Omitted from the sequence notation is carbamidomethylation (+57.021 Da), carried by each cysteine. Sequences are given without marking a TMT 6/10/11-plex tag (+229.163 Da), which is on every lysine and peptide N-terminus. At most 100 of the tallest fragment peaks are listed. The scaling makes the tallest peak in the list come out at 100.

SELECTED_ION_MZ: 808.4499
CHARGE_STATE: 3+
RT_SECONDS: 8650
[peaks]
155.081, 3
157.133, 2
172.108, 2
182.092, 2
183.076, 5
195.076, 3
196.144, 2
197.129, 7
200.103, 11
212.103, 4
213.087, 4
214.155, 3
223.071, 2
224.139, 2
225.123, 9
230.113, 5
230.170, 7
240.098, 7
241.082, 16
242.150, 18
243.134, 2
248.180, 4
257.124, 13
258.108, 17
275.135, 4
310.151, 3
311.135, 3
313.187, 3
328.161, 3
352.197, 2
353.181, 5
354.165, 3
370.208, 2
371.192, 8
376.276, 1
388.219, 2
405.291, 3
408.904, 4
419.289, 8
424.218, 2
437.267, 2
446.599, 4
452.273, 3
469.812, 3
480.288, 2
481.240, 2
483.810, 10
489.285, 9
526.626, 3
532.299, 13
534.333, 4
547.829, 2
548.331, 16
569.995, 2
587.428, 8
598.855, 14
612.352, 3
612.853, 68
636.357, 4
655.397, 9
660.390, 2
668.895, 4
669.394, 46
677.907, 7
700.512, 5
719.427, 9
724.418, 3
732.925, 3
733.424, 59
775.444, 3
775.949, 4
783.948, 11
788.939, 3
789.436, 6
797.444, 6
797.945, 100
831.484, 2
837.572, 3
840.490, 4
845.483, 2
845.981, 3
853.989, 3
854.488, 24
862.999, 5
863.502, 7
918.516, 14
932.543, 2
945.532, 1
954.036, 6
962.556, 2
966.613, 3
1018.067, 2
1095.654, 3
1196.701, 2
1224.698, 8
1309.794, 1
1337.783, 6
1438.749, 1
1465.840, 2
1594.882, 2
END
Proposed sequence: KLHEEEIQELQAQIQE
Estimated probability: 90%
Molecular formula: C100[13C]8H177N25[15N]2O35
Explained intensity: 65%
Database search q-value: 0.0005
Protein: Vimentin (VIM, P08670)
Organism: Homo sapiens
Cleavage: one end was not made by the enzyme
Order taken from the database: I14-E16
Identified fragments:
- 172.108: int(QA-28)
- 200.103: int(QA)
- 214.155: int(IQ-28)
- 225.123: int(EI-18)
- 230.170: tag ion
- 242.150: int(IQ)
- 243.134: int(EI)
- 258.108: y2-18
- 313.187: int(LQA)
- 328.161: int(QAQ)
- 370.208: int(QIQ)
- 371.192: y3-18
- 419.289: b3^2+
- 483.810: b4^2+
- 548.331: b5^2+
- 587.428: b1
- 612.853: b6^2+
- 660.390: b7-18^2+
- 669.394: b7^2+
- 700.512: b2
- 724.418: b8-18^2+
- 733.424: b8^2+
- 788.939: b9-18^2+
- 789.436: b9-17^2+
- 797.945: b9^2+
- 837.572: b3
- 845.483: b10-18^2+
- 845.981: b10-17^2+
- 854.488: b10^2+
- 918.516: b11^2+
- 954.036: b12^2+
- 966.613: b4
- 1018.067: b13^2+
- 1095.654: b5
- 1196.701: a6
- 1224.698: b6
- 1309.794: a7
- 1337.783: b7
- 1465.840: b8
- 1594.882: b9

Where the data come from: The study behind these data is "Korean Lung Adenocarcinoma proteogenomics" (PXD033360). Source species: Homo sapiens. Recorded for this sample: material: lung tissue; clinical group: never-smoker lung adenocarcinoma without EGFR or ALK alteration; extract: tryptic peptides, high-pH reversed-phase fraction, global proteome; fraction: 10. Digest: trypsin. MS instrument: Q Exactive | fragmentation: HCD.